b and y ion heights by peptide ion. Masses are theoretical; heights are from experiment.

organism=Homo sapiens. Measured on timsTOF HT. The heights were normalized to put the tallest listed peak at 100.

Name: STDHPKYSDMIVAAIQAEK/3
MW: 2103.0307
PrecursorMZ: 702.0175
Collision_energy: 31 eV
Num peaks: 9
516.225 93 b9++
581.745 40 b10++
588.335 38 y5
638.287 100 b11++
659.372 38 y6
687.822 38 b12++
730.409 32 y7
829.478 93 y8
1275.567 39 b11

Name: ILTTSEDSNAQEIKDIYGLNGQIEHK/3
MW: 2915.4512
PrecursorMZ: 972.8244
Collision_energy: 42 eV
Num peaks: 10
227.175 66 b2
413.214 45 y3
579.799 72 y10++
760.372 37 b7
995.527 38 y9
1035.534 48 y18++
1136.564 61 y20++
1201.085 29 y21++
1295.125 100 y23++
1345.649 48 y24++

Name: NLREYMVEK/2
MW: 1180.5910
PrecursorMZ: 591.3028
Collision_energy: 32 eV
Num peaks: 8
276.155 60 y2
506.264 41 y4
513.278 49 b4
676.341 27 b5
807.382 54 b6
906.450 100 b7
954.471 50 y7
1035.493 70 b8

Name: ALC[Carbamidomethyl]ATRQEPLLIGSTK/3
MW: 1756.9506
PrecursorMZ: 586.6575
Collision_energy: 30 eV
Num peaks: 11
335.193 29 y3
392.214 30 y4
505.298 14 y5
570.795 34 b10++
618.382 9 y6
671.888 40 y12++
731.466 25 y7
787.422 100 y14++
828.519 19 y8
930.446 15 b8
1085.620 18 y10

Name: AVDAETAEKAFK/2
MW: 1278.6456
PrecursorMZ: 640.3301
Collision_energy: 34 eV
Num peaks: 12
286.140 36 b3
294.181 41 y2
365.218 26 y3
486.219 95 b5
493.313 35 y4
693.393 82 y6
794.441 88 y7
923.483 100 y8
986.479 62 b10
994.520 28 y9
1109.547 98 y10
1133.547 50 b11